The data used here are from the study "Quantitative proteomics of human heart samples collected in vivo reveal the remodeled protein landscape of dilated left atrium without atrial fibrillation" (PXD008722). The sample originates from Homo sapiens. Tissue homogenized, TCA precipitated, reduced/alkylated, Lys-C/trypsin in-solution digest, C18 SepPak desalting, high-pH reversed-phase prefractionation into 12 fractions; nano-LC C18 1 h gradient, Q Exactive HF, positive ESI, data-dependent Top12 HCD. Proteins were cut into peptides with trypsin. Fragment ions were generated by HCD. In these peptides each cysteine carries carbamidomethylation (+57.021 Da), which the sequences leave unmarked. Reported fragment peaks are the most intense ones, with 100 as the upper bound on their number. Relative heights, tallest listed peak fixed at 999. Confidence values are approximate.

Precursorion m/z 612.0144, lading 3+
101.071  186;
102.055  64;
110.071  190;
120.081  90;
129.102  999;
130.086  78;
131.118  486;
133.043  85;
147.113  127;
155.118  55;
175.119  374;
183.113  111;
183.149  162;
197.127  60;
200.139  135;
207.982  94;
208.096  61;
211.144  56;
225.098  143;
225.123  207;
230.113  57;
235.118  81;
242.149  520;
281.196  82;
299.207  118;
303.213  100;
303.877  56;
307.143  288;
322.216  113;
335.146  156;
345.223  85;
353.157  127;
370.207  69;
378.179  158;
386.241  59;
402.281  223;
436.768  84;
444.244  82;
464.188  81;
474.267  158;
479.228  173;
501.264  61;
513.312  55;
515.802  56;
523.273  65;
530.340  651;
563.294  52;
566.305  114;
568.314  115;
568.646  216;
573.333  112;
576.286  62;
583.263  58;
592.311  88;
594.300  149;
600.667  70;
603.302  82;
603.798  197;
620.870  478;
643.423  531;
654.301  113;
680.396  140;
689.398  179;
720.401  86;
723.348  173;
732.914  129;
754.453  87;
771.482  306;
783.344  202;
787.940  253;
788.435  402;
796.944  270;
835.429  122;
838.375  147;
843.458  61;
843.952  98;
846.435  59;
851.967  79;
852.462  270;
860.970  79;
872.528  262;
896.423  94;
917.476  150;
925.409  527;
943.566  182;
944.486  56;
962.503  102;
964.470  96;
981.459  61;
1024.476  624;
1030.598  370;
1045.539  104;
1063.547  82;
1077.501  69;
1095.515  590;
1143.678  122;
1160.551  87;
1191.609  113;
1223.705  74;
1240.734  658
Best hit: LQQSHPLSATQIQVKR
Confidence in the match: 99%
Mass error: -0.4 ppm
Matched intensity: 54%
Bonds covered: 15 of 15
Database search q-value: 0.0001
Protein's organism: Homo sapiens
Assignments: 1240.734 y_11 | 530.340 y_4 | 643.423 y_5 | 242.149 b_2 | 620.870 y_11++ | 788.435 y_14-NH3++ | 175.119 y_1 | 1030.598 y_9 | 771.482 y_6 | 796.944 y_14++ | 852.462 y_15-NH3++ | 872.528 y_7 | 787.940 y_14-H2O++ | 402.281 y_3 | 225.123 b_2-NH3 | 110.071 immonium H | 101.071 immonium Q | 943.566 y_8 | 689.398 y_12++ | 183.149 PL-CO internal | 335.146 QSH-H2O internal | 594.300 b_5 | 225.098 SH internal | 680.396 y_12-H2O++ | 732.914 y_13++ | 353.157 QSH internal | 1143.678 y_10 | 566.305 a_5 | 322.216 y_5++ | 1191.609 b_11 | 1045.539 b_10-H2O | 962.503 b_9 | 303.213 y_2 | 754.453 y_6-NH3 | 436.768 y_7++ | 1063.547 b_10 | 235.118 HP internal | 860.970 y_15++ | 851.967 y_15-H2O++ | 1223.705 y_11-NH3 | 370.207 b_3 | 523.273 b_10-H2O++ | 576.286 b_5-H2O | 386.241 y_6++ | 230.113 TQ internal | 211.144 PL internal | 515.802 y_9++ | 944.486 b_9-H2O | 513.312 y_4-NH3